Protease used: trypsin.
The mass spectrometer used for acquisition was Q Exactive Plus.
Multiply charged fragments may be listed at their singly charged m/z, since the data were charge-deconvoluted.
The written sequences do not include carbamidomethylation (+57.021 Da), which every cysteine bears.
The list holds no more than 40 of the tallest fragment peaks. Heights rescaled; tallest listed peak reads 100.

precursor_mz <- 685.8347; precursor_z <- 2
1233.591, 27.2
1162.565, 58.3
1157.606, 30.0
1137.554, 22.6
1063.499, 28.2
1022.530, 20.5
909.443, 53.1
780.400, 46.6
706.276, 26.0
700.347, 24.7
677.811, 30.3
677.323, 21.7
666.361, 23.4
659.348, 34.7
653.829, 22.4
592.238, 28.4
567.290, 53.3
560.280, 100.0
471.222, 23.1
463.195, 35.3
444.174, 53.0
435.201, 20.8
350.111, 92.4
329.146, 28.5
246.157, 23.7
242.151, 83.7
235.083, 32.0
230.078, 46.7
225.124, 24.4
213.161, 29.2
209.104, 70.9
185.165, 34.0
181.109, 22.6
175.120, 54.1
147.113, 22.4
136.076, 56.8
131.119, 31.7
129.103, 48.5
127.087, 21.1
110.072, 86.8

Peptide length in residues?
Residues: 11.

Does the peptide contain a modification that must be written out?
No, nothing to report.

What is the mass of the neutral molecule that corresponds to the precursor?
By the relation M = (m/z − 1.00728) × 2, M is 1369.655 Da.

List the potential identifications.
HAVTEQWLCAR
Assignment confidence: confident

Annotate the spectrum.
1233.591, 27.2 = y10
1162.565, 58.3 = y9
1157.606, 30.0 = ?
1137.554, 22.6 = ?
1063.499, 28.2 = y8
1022.530, 20.5 = ?
909.443, 53.1 = ?
780.400, 46.6 = ?
706.276, 26.0 = ?
700.347, 24.7 = ?
677.811, 30.3 = ?
677.323, 21.7 = prec-NH3 2+
666.361, 23.4 = ?
659.348, 34.7 = ?
653.829, 22.4 = ?
592.238, 28.4 = ?
567.290, 53.3 = ?
560.280, 100.0 = ?
471.222, 23.1 = ?
463.195, 35.3 = ?
444.174, 53.0 = ?
435.201, 20.8 = ?
350.111, 92.4 = ?
329.146, 28.5 = ?
246.157, 23.7 = y2
242.151, 83.7 = ?
235.083, 32.0 = ?
230.078, 46.7 = ?
225.124, 24.4 = ?
213.161, 29.2 = ?
209.104, 70.9 = b2
185.165, 34.0 = ?
181.109, 22.6 = a2
175.120, 54.1 = y1
147.113, 22.4 = ?
136.076, 56.8 = ?
131.119, 31.7 = ?
129.103, 48.5 = ?
127.087, 21.1 = ?
110.072, 86.8 = imm. H

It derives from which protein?
tRNA pseudouridine synthase D (truD, A0ABD0BPI3), residues 82 to 92.

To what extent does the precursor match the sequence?
Using the theoretical m/z of 685.8353, one obtains an error of -0.9 ppm.

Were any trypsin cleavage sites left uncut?
Missed sites: 0.

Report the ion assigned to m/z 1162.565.
m/z 1162.565 is identified as y9, representing the last 9 residues (VTEQWLCAR), charge 1+.